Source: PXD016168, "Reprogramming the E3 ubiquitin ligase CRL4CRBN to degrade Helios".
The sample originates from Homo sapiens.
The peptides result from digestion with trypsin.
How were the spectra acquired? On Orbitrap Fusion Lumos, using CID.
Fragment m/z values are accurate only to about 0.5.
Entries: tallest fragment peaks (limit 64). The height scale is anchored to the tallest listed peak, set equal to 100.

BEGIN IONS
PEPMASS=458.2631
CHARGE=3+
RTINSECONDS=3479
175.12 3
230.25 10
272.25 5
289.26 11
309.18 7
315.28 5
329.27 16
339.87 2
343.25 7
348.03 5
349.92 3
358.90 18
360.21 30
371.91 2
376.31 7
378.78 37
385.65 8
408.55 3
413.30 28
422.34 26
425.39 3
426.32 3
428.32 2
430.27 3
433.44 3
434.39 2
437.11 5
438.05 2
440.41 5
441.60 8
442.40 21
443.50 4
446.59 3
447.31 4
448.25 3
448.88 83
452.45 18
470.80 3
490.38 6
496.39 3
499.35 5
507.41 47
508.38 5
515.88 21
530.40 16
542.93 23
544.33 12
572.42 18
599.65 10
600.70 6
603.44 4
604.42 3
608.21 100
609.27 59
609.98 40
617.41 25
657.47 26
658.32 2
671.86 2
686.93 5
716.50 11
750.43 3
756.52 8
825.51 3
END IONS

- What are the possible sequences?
  [+229.1629]-DQAIVSAVANR
Confidence: confident

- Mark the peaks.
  {"y1": 175.12, "y4 2+": 230.25, "y2-NH3": 272.25, "y2": 289.26, "b4 2+": 329.27, "y3-NH3": 343.25, "y7 2+": 358.90, "y3": 360.21, "b5 2+": 378.78, "b6-H2O 2+": 413.30, "b6 2+": 422.34, "b7-H2O 2+": 448.88, "prec-H2O 3+": 452.45, "b8 2+": 507.41, "y5": 530.40, "b9 2+": 542.93, "b3": 544.33, "y6": 617.41, "b4": 657.47, "b4 isotope": 658.32, "y7": 716.50, "b5": 756.52, "b6-H2O": 825.51}

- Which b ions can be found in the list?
  b3, b4, b5, b6, b8 and b9.

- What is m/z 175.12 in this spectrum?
  Identity of m/z 175.12: y1 - the last residue (R), charge 1+.